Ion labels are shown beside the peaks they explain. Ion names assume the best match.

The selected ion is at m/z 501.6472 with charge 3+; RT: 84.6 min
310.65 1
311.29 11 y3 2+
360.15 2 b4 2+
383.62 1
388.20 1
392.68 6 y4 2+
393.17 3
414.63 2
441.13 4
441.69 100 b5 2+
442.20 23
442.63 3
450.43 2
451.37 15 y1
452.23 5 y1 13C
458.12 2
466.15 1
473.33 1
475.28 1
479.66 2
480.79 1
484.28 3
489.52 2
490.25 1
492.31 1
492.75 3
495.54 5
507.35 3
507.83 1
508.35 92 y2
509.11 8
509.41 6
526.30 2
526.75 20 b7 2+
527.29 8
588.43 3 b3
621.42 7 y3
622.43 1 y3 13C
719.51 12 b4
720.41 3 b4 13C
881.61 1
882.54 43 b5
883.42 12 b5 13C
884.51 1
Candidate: (+304.21)-IAVMYLGK(+304.21)
Assignment confidence: 99%
Elemental formula: C58[13C]14H121N11[15N]4O16S | Theoretical neutral mass: 1501.9188 Da | Share of listed intensity explained: 78% | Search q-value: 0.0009

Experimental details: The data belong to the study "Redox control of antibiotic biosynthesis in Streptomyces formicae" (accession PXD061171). The sample was obtained from Streptomyces formicae. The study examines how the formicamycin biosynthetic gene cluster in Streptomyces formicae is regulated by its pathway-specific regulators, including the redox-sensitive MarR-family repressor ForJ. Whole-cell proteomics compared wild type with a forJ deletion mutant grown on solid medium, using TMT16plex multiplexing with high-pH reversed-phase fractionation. Recorded for this sample: material: whole-cell biomass; medium: SFM agar; time: 5 days growth. The protease here was trypsin. Instrument used: Orbitrap Eclipse. Fragmentation used: CID. Fragment tolerance: 0.5 m/z.